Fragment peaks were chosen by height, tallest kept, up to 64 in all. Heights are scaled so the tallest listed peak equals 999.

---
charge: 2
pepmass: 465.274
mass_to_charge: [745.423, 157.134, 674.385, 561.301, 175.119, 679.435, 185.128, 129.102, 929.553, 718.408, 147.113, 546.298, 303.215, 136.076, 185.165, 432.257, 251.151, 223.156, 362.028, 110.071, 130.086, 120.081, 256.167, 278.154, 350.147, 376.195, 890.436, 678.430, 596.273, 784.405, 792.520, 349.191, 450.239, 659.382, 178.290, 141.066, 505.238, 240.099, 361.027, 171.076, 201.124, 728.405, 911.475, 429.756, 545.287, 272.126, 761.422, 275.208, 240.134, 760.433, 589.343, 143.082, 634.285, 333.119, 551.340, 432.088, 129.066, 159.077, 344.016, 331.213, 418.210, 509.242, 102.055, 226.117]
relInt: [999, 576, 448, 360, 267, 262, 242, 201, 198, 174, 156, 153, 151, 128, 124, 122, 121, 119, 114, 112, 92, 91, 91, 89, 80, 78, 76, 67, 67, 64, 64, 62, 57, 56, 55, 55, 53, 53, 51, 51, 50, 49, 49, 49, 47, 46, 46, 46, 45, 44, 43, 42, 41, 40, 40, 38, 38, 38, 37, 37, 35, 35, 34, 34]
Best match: ALALEEKR
How sure: very likely
Modified residues: none; Elemental formula: C40H72N12O13; Explained intensity: 45%; Bond coverage: 7 of 7; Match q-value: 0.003; Measured neutral mass: 928.533 Da; Cleavage: one end was not made by the enzyme; Order not shown by the fragments: none
What each peak is: 102.055 = E immonium, 157.134 = a2+, 175.119 = y1+, 185.128 = b2+, 256.167 = b3+, 303.215 = y2+, 429.756 = y7++, 432.257 = y3+, 561.301 = y4+, 674.385 = y5+, 745.423 = y6+

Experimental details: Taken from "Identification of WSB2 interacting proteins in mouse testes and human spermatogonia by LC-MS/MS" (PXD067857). The study's record names Homo sapiens and Mus musculus. Anti-WSB2 or IgG immunoprecipitation with Protein A Dynabeads, SDS elution, SDS-PAGE, in-gel reduction, alkylation and trypsin digestion, C18 StageTip cleanup; Orbitrap Fusion Lumos HCD, label-free quantification. The sample: material: testis lysate; treatment: control IgG pull-down. The digest was prepared with trypsin. What were the spectra measured on? Orbitrap Fusion Lumos. Where isotope peaks gave a fragment's charge, it was converted to its singly charged m/z.